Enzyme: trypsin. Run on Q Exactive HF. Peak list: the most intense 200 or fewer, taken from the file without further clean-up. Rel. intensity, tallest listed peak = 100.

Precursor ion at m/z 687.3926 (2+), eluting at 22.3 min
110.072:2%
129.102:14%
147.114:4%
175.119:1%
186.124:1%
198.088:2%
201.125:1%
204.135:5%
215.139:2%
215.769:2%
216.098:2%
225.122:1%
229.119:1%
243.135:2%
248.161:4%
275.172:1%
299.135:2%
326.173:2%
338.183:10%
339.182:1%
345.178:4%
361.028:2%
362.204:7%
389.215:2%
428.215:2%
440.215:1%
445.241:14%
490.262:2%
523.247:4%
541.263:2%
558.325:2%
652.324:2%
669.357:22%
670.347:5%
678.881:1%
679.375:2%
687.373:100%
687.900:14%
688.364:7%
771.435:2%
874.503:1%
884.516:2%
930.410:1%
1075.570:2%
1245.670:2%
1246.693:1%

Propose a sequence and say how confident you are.
KGLSNSALITNAGK (99%)

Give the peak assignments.
147.114 is y1 +K, 204.135 is y2 +G, 275.172 is y3 +A, 389.215 is y4 +N, 490.262 is y5 +T, 874.503 is y9, 1075.570 is y11 +SN, 1245.670 is y13 +GL, 186.124 is b2 +KG, 771.435 is b8, 884.516 is b9 +I, 129.102 is y1-H2O, 678.881 is p-NH3++

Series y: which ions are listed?
y1, y2, y3, y4, y5, y9, y11 and y13.